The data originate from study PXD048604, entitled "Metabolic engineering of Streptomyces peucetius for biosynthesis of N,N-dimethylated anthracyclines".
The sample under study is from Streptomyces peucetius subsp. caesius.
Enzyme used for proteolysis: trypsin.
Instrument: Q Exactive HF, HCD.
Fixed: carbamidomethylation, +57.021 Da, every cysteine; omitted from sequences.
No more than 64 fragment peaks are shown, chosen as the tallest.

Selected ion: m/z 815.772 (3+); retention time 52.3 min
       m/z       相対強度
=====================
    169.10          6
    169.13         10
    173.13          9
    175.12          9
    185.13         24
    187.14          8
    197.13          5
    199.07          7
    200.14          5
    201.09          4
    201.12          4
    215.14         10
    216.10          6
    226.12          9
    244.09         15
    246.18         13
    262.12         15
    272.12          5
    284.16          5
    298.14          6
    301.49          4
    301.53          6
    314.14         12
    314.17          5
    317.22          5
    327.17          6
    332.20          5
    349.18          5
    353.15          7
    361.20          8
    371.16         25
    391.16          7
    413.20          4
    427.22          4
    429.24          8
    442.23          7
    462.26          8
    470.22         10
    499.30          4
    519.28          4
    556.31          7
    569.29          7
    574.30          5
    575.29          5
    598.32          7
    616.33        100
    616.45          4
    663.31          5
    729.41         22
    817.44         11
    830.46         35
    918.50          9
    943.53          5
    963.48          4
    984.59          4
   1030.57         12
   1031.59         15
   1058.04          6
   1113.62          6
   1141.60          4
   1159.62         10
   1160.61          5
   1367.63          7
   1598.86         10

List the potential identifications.
#1 AIFNEGSKPQTLESITLPGTDVK (prob. 99%)

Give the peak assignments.
ion	m/z
internal-SI-CO	173.13
b2	185.13
internal-TL-CO	187.14
internal-TL-H2O	197.13
internal-SI	201.12
internal-TL	215.14
internal-NE-CO	216.10
internal-PQ	226.12
internal-NE	244.09
y2	246.18
internal-FN	262.12
internal-PQT	327.17
b3	332.20
y3	361.20
internal-PGTD	371.16
internal-FNE	391.16
y4	462.26
internal-PGTDV	470.22
y5	519.28
internal-PQTLE	569.29
b5	575.29
y6-H2O	598.32
y6	616.33
y7	729.41
y8	830.46
y10	1030.57
y11-H2O	1141.60
y11	1159.62
y15	1598.86

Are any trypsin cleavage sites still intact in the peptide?
No.

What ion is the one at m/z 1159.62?
m/z 1159.62 represents y11, namely the last 11 residues (ESITLPGTDVK), charge 1+.